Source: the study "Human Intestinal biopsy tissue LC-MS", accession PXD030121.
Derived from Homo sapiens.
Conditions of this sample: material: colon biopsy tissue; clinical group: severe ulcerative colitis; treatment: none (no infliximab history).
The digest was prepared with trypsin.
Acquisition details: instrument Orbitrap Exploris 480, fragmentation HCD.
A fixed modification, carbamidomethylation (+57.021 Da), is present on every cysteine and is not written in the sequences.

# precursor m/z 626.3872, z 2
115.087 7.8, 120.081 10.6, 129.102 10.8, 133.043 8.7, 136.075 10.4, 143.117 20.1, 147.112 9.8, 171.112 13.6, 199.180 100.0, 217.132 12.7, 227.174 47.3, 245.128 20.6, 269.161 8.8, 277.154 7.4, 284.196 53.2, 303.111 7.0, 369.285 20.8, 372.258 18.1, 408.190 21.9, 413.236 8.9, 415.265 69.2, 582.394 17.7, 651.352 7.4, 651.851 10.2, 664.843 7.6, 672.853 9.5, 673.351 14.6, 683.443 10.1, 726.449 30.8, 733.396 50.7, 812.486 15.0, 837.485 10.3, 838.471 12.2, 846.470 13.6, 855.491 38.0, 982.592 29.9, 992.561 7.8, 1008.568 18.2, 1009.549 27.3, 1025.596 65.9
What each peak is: 147.112 y1; 415.265 y3; 726.449 y6; 855.491 y7; 1025.596 y9; 227.174 b2; 284.196 b3; 129.102 y1-H2O; 837.485 y7-H2O; 838.471 y7-NH3; 1008.568 y9-NH3; 199.180 a2; 143.117 LG-CO internal; 171.112 LG internal; 269.161 PK[+43.0058] internal; 413.236 LGIE internal
Leading candidate: LLGIETPLPK[+43.0058]K
Reliability: 0.80